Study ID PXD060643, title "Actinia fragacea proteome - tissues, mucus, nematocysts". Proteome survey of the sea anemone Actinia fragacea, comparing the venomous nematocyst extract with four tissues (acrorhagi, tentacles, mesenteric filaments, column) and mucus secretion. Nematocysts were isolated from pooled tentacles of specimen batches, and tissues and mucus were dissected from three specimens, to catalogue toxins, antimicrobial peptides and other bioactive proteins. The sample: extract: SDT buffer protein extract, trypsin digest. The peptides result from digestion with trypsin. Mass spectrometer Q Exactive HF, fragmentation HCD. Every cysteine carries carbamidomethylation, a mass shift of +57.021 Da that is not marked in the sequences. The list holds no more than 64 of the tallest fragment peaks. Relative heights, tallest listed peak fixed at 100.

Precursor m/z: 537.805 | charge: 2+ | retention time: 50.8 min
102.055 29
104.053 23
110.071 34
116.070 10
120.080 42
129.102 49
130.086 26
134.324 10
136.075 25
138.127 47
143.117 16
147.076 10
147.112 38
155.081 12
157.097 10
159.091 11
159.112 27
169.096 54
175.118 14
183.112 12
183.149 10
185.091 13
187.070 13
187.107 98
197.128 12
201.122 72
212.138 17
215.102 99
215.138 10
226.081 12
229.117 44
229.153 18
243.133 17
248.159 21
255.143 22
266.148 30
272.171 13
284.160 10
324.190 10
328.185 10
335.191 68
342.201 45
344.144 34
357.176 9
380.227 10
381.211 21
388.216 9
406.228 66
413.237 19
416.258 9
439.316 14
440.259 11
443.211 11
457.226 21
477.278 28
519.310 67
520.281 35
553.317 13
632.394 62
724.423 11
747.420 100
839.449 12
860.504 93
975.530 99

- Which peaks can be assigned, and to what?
  - y1 +K, 147.112
- y2 +T, 248.159
- y3 +S, 335.191
- y4 +A, 406.228
- y5 +L, 519.310
- y6 +L, 632.394
- y7 +D, 747.420
- y8 +L, 860.504
- y9 +D, 975.530
- b2 +VD, 215.102
- b3 +L, 328.185
- b4 +D, 443.211
- y1-H2O, 129.102
- y1-NH3, 130.086
- y4-H2O, 388.216
- a2, 187.107
- int(DL-CO), 201.122
- int(DL), 229.117
- int(LDL), 342.201
- int(DLD), 344.144
- int(DLLA), 413.237
- int(DLDL), 457.226

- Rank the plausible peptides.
  VDLDLLASTK
How sure: 99%

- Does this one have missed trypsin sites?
  Count: 0.